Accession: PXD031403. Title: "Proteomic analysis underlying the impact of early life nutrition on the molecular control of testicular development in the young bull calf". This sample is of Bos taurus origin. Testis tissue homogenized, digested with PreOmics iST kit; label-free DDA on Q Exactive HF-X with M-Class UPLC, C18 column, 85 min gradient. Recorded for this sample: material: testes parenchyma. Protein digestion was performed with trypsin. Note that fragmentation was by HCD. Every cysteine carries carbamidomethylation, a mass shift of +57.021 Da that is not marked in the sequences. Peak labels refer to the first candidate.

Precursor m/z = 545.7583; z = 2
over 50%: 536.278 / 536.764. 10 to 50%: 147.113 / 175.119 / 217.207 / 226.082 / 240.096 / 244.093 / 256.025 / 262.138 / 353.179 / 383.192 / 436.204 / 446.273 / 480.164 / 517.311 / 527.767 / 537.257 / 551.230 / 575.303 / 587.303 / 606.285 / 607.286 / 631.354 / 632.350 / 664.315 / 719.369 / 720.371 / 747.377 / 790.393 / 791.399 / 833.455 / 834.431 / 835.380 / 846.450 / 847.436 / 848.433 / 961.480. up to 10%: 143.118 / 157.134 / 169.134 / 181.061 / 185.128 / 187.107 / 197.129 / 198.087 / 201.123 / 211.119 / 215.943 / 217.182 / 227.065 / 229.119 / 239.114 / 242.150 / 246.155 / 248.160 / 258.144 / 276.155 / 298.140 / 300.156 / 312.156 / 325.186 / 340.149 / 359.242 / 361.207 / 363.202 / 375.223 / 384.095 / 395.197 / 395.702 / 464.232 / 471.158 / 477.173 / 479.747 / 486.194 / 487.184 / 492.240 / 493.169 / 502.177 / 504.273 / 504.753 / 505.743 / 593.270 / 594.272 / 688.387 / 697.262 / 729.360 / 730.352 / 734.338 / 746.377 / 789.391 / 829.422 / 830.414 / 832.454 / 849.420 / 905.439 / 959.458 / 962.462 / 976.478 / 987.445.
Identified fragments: 147.11 (y1 +K) | 262.14 (y2 +D) | 361.21 (y3 +V) | 587.30 (y5 +PE) | 734.34 (y6 +M[Oxidation]) | 244.09 (b2 +QD) | 829.42 (y7-H2O) | 226.08 (b2-H2O) | 227.07 (b2-NH3) | 340.15 (b3-NH3) | 487.18 (b4-NH3)
Call: QDIM[Oxidation]PEVDK (good)
Mods: oxidation on M4
Chemical formula: C45H75N11O18S
Calculated mass: 1089.5012 Da
Precursor error: +0.8 ppm
Matched intensity: 11%
Bond coverage: 6 of 8
Species: Bos taurus
Measured neutral mass: 1089.502 Da
Likely interfering peptide: QDVDNASLAR (2+), giving 175.12 (y1) | 246.16 (y2) | 359.24 (y3) | 446.27 (y4) | 517.31 (y5) | 631.35 (y6) | 746.38 (y7)